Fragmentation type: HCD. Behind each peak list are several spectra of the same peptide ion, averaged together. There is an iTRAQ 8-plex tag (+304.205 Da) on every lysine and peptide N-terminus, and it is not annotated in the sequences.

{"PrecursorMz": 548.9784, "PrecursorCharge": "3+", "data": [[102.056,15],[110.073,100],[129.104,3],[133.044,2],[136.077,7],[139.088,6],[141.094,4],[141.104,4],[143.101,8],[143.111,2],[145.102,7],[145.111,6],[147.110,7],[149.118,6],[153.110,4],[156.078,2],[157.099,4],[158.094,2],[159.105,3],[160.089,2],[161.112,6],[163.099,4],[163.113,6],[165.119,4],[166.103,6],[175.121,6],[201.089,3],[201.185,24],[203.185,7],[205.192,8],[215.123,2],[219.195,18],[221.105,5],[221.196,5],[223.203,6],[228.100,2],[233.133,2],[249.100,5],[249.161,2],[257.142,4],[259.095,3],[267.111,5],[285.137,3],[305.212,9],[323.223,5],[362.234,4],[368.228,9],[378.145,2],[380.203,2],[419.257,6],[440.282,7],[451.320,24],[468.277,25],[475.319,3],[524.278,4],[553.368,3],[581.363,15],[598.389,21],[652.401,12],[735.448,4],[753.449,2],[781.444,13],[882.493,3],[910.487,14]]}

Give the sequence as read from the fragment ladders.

Precursor m/z 548.9784, charge 3+, neutral mass 1643.913 Da.

Starting from water plus a proton (19.018), the y series reads from the C-terminus:
y1 451.320: +432.302 = K(+304.21)
y2 598.389: +147.069 = F
y3 735.448: +137.059 = H
MH+ - last y ion: 909.47 = a gap of unknown composition

Stepping through the b ions from the N-terminus, beginning from a proton (1.007):
b1 468.277: +467.270 = Y with the terminal +304.21
b2 581.363: +113.086 = L/I
b3 652.401: +71.038 = A
b4 781.444: +129.043 = E
b5 910.487: +129.043 = E
Difference between MH+ less water and the last b ion: 716.42 = a gap of unknown composition

This spectrum was matched to YLAEEHFK, which has a computed mass of 1643.913 Da. These steps cannot tell L from I.

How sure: 0.99
Ion assignments: 102.056 is immonium E | 110.073 is immonium H | 136.077 is immonium Y | 201.089 is int. AE | 249.100 is int. EH-H2O | 257.142 is int. HF-CO | 259.095 is int. EE | 267.111 is int. EH | 285.137 is int. HF | 305.212 is cleaved tag | 368.228 is y3(2+) | 440.282 is a1 | 451.320 is y1 | 468.277 is b1 | 524.278 is b6(2+) | 553.368 is a2 | 581.363 is b2 | 598.389 is y2 | 652.401 is b3 | 735.448 is y3 | 753.449 is a4 | 781.444 is b4 | 882.493 is a5 | 910.487 is b5